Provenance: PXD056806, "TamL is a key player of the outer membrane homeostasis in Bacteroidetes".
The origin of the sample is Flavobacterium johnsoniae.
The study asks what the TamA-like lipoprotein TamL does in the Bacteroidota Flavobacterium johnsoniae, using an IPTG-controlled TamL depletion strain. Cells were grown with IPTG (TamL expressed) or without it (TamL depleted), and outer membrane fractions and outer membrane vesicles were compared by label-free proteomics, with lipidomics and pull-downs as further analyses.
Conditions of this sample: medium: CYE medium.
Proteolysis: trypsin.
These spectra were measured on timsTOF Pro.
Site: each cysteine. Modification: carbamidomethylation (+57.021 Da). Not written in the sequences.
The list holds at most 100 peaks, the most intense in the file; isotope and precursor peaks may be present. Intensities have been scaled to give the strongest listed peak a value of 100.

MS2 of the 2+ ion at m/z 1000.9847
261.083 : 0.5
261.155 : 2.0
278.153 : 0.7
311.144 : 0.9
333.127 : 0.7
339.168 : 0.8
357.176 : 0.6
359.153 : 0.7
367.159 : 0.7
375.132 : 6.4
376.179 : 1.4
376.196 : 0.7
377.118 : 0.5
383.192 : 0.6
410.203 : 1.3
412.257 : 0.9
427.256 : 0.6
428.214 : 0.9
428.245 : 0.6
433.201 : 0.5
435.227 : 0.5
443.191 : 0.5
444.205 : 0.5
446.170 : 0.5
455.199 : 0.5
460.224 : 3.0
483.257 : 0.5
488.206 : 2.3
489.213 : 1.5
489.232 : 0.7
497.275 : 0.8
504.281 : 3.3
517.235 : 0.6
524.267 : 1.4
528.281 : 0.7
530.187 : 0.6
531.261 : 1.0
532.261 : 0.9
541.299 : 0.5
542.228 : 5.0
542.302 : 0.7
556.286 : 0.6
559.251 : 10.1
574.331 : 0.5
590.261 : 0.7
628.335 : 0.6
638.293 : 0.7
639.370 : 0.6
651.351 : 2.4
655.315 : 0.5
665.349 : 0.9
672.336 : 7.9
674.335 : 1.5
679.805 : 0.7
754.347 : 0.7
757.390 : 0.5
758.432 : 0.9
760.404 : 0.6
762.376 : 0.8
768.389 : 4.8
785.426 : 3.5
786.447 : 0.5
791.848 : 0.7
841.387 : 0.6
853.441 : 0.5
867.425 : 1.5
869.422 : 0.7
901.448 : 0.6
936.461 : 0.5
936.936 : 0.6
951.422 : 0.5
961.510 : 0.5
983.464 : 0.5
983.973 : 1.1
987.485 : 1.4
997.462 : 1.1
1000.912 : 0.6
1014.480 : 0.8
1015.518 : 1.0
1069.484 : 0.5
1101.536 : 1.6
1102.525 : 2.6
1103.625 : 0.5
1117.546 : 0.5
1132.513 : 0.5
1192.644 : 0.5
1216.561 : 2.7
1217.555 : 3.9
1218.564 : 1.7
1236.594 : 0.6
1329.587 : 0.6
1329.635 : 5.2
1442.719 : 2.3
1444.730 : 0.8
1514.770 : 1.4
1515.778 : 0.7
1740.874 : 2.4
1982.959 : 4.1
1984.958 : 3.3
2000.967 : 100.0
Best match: MENLALIDSFSEFKDNK (99%)
PTMs: none
Molecular formula: C88H137N21O30S
Intensity explained: 75%
Bonds covered: 13 of 16
Source protein: Transcription termination/antitermination protein NusA (nusA, A0A1M5G7I2)
Protein positions: 1-17
Organism: Flavobacterium johnsoniae
Fragment annotation:
261.155 → y2
339.168 → internal ENL-H2O
357.176 → internal ENL
359.153 → y3-NH3
375.132 → b3
376.179 → y3
412.257 → internal NLAL
428.214 → internal ENLA
504.281 → y4
531.261 → a5
542.228 → b5-NH3
559.251 → b5
651.351 → y5
655.315 → b6-NH3
672.336 → b6
757.390 → y13²⁺
762.376 → y6-H2O
768.389 → b7-NH3
785.426 → b7
867.425 → y7
987.485 → b9
997.462 → y8-NH3
1014.480 → y8
1101.536 → y9
1117.546 → b10-NH3
1216.561 → y10
1217.555 → y10+i
1218.564 → y10+2i
1329.635 → y11
1442.719 → y12
1740.874 → y15
2000.967 → prec